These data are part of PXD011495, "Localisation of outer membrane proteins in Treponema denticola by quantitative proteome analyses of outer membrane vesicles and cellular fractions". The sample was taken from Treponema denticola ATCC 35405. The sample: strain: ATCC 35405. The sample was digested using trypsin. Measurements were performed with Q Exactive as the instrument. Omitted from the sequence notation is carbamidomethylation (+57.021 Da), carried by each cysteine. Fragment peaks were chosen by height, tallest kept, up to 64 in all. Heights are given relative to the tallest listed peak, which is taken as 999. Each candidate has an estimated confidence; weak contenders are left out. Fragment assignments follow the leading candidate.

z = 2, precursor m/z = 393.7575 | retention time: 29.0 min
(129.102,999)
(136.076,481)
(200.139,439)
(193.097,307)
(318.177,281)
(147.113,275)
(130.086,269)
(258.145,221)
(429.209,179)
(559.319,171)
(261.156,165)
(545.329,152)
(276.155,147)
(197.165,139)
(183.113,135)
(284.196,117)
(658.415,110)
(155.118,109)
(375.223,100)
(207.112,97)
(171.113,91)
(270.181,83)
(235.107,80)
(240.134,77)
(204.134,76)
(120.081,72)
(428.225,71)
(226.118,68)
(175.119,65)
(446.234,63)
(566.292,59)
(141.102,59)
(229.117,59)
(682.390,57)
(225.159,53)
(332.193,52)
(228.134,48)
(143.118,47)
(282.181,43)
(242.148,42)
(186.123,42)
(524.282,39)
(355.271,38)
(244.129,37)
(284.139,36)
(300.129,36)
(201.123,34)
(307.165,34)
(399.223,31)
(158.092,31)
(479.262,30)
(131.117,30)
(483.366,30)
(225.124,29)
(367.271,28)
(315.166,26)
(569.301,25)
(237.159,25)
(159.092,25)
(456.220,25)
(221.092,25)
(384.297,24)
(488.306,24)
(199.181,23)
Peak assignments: 129.102 y1-H2O; 130.086 y1-NH3; 147.113 y1; 225.159 b2-NH3; 258.145 y2-H2O; 270.181 GLV internal; 276.155 y2; 282.181 b3-NH3; 284.196 IGL internal; 375.223 y3; 399.223 GLVE internal; 488.306 y4; 545.329 y5; 658.415 y6
Suggested sequence: KIGLVEK (prob. 0.99)
Modified residues: none; Calculated monoisotopic mass: 785.5011 Da; Precursor mass error: -0.8 ppm; Explained intensity: 38%; Backbone bonds with an ion: 6 of 6; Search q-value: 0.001; Source protein: Cyclic di-GMP binding protein TDE_0214 (TDE_0214, Q73R77); Protein's organism: Treponema denticola; Order not fixed by the main ion series: none
Probably co-isolated: NLLQGGGK (2+), giving 204.134 y2; 228.134 b2; 261.156 y3; 318.177 y4; 446.234 y5; 559.319 y6